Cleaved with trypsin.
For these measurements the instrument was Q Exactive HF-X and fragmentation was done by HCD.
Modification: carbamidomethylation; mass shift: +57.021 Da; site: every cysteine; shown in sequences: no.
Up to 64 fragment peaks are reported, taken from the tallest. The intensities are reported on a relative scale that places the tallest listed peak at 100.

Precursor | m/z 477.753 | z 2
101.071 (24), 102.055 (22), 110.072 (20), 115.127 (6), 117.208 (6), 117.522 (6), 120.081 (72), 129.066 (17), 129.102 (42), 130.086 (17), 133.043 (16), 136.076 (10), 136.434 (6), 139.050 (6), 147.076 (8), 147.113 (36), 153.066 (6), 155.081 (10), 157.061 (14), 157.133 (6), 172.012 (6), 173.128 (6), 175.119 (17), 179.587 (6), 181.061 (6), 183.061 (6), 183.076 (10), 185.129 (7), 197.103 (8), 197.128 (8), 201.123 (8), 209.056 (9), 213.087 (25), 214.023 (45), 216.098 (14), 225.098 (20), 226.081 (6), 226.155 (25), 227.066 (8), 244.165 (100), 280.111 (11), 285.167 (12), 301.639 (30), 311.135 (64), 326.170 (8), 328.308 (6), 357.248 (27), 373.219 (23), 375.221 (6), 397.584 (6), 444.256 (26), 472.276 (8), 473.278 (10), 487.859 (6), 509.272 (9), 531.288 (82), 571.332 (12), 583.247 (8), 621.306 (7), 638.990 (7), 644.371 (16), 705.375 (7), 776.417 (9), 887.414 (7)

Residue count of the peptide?
Peptide length = 9 residues.

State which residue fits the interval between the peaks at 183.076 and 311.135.
The match is glutamine (Q): gap 128.059, residue mass 128.059.

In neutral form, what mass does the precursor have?
953.491 Da; that is (m/z − 1.00728) times 2.

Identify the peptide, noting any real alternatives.
[-17.0265]-QAQISAPTR (confidence 99%)

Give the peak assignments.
[(175.119, "y(1)"), (373.219, "y(3)"), (444.256, "y(4)"), (531.288, "y(5)"), (644.371, "y(6)"), (183.076, "b(2)"), (311.135, "b(3)"), (155.081, "a(2)"), (101.071, "Q immonium")]

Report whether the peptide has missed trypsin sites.
Count: 0.

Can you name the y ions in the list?
y1, y3, y4, y5 and y6.

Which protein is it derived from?
Fibrillar collagen NC1 domain-containing protein (XELAEV_18042426mg, A0A974H606), residues 81 to 89 (other genes whose proteins hold it: 1).